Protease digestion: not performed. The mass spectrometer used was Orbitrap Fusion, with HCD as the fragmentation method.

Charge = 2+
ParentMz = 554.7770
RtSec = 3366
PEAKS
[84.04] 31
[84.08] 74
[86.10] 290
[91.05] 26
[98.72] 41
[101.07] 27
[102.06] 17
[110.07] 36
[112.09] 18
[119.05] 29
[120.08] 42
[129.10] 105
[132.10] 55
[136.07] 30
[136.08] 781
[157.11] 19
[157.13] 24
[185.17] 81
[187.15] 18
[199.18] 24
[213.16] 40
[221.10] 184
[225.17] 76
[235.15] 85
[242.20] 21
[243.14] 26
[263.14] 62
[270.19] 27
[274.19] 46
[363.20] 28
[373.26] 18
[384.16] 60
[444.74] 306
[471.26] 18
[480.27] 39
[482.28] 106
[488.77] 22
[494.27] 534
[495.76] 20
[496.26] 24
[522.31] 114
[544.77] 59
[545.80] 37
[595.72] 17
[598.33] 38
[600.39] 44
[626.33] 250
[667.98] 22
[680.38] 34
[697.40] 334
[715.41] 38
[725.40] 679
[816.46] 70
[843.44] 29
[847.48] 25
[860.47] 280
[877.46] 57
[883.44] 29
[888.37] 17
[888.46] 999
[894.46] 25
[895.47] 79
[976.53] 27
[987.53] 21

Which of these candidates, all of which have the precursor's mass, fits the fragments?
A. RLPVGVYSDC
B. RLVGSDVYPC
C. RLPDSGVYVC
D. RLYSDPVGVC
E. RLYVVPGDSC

C
b and y ions matched to peaks: 3 for A, 3 for B, 11 for C, 6 for D and 3 for E.

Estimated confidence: 0.99
Interpreted peaks:
221.10 → y2
384.16 → y3
270.19 → b2
482.28 → b4
626.33 → b6
725.40 → b7
363.20 → b7 2+
888.46 → b8
444.74 → b8 2+
987.53 → b9
494.27 → b9 2+
242.20 → a2
598.33 → a6
697.40 → a7
860.47 → a8
235.15 → int(VY-CO)
263.14 → int(VY)
86.10 → L/I immonium
112.09 → R-NH3 immonium
136.08 → Y immonium